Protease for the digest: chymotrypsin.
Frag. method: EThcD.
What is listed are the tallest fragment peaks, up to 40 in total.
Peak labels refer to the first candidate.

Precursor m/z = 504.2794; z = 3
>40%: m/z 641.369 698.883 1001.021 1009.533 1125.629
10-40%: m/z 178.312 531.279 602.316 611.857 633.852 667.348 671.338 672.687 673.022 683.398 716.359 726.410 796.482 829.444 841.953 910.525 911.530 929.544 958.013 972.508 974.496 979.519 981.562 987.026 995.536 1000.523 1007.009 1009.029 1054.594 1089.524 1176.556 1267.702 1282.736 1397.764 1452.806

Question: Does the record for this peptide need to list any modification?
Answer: No, none.

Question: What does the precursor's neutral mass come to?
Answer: Evaluating 3 × (m/z − 1.00728) gives 1509.816 Da.

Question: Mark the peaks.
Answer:
y10: 1054.59
z6: 683.40
z7 +L: 796.48
z8 +N: 910.53
z9 +A: 981.56
z12²⁺ +DIG: 633.85
c5: 531.28
c6 +A: 602.32
c7 +N: 716.36
c8 +L: 829.44
c11 +KPA: 1125.63
c12²⁺ +R: 641.37
c13²⁺ +D: 698.88
z8+H: 911.53
z12+H: 1267.70

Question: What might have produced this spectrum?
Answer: LDDIGANLKPARDL
P(correct): 0.99

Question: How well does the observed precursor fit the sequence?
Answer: Calculation gives m/z 504.2790, hence an error of +0.8 ppm.

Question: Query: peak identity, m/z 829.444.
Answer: m/z 829.444, ion c8, the first 8 residues (LDDIGANL), charge 1+.

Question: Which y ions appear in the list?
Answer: y10.

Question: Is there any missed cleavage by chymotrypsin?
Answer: The sequence shows 2: after L1 and L8.